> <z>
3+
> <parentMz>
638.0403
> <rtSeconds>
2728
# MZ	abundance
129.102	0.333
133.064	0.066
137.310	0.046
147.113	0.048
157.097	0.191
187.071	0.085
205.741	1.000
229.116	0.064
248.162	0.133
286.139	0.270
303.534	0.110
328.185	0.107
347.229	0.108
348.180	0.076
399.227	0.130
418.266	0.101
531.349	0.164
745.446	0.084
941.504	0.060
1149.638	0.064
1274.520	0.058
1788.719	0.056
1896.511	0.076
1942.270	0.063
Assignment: VGEVLKEGELLDVIAVTK
Conf.: 0.99
Calculated monoisotopic mass: 1911.0928 Da
Matched intensity: 50%
Bond coverage: 8 of 17
Source protein: Large ribosomal subunit protein uL3 (rpl3, Q8TZZ8)
Species: Pyrococcus furiosus
Precursor neutral mass: 1911.099 Da
Residues the ladder does not order: V1-G2, V4-L11, D12-V13
Assigned peaks: a2 at 129.102; b3 at 286.139; b2 at 157.097; y5 at 531.349; y2 at 248.162; internal GEVL at 399.227; y3 at 347.229; internal LDV at 328.185; y4 at 418.266; internal GE at 187.071; y7 at 745.446; y1 at 147.113

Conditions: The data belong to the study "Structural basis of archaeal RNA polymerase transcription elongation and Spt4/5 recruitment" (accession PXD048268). Species: Pyrococcus furiosus. Recorded for this sample: material: His-tag affinity eluate from cell lysate; genotype: His-tagged rpoD (RNA polymerase subunit D); treatment: pulldown bait: His-tagged RNA polymerase; time: 12 hours growth; medium: half-strength SME with yeast extract, peptone, pyruvate; setting: 95 °C, anaerobic. Protein digestion was performed with trypsin. The experiment used Q Exactive HF as its mass spectrometer.